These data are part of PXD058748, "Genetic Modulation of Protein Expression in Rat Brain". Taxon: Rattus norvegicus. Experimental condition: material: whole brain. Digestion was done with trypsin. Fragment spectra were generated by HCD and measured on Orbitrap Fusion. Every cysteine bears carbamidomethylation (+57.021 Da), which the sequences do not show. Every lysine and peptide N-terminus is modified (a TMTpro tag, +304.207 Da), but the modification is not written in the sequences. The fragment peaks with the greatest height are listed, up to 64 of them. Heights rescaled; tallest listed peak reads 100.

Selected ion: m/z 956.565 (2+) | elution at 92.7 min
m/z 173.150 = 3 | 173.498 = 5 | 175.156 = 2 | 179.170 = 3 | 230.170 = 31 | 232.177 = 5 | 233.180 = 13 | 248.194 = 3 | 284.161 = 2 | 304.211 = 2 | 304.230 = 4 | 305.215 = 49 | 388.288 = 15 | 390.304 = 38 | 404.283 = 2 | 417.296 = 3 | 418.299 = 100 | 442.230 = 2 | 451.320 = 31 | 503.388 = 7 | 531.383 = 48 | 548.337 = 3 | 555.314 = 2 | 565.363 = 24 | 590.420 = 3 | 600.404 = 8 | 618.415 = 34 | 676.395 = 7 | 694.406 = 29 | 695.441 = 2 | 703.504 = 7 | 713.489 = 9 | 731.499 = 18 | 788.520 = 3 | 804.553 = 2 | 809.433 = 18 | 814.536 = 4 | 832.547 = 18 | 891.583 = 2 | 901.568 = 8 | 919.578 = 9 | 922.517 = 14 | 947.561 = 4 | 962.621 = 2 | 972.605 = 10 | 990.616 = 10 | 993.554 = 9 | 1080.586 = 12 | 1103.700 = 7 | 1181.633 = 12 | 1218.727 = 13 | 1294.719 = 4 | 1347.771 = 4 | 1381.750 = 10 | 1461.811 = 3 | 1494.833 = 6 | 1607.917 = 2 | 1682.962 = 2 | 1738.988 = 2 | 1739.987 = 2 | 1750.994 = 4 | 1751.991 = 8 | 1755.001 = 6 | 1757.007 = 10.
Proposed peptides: {"LISLTSALDENK": "confident"}
Molecular formula: C72[13C]14H148N16[15N]4O27; Calculated mass: 1911.1174 Da; Matched intensity: 81%; From protein: Mitochondrial proton/calcium exchanger protein (Letm1, Q5XIN6); Residues: 668-679; Taxon: Rattus norvegicus; Measured neutral mass: 1911.115 Da; Order not fixed by the main ion series: none
Labelled peaks:
451.320	y1
565.363	y2
694.406	y3
809.433	y4
922.517	y5
993.554	y6
1080.586	y7
1181.633	y8
1294.719	y9
1381.750	y10
1494.833	y11
418.299	b1
531.383	b2
618.415	b3
731.499	b4
832.547	b5
919.578	b6
990.616	b7
1103.700	b8
1218.727	b9
1347.771	b10
1461.811	b11
548.337	y2-NH3
676.395	y3-H2O
600.404	b3-H2O
713.489	b4-H2O
814.536	b5-H2O
901.568	b6-H2O
972.605	b7-H2O
390.304	a1
503.388	a2
590.420	a3
703.504	a4
804.553	a5
891.583	a6
962.621	a7
947.561	prec-H2O++
305.215	intact tag